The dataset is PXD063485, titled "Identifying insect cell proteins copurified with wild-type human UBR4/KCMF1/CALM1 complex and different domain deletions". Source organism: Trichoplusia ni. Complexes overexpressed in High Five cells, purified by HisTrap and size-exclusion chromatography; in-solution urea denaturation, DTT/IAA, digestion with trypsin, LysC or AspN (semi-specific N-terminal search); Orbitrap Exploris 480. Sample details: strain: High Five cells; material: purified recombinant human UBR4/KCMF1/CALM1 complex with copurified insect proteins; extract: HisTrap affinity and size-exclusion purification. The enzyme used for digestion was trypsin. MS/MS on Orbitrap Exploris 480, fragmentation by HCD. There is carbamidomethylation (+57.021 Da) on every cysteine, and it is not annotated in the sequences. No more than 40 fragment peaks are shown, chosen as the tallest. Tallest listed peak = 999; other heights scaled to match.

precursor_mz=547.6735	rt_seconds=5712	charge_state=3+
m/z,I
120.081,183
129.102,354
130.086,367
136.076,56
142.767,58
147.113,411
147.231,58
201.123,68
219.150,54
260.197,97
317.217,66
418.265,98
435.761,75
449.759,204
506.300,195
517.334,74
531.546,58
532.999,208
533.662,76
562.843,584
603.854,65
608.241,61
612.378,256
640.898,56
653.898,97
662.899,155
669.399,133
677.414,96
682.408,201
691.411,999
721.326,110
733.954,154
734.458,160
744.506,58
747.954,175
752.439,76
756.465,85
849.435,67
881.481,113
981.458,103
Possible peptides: {"TRREILELLVTGLK": 0.99}
Modified residues: none
Molecular formula: C73H133N21O21
Monoisotopic mass: 1639.9985 Da
Matched intensity: 70%
Bond coverage: 7 of 13
Taxon: Trichoplusia ni
Fragment ions: 147.113 = y1 | 260.197 = y2 | 317.217 = y3 | 418.265 = y4 | 517.334 = y5 | 449.759 = b7²⁺ | 506.300 = b8²⁺ | 562.843 = b9²⁺ | 612.378 = b10²⁺ | 662.899 = b11²⁺ | 691.411 = b12²⁺ | 747.954 = b13²⁺ | 129.102 = y1-H2O | 130.086 = y1-NH3 | 201.123 = y4-NH3²⁺ | 752.439 = b6-NH3 | 881.481 = b7-NH3 | 653.898 = b11-H2O²⁺ | 682.408 = b12-H2O²⁺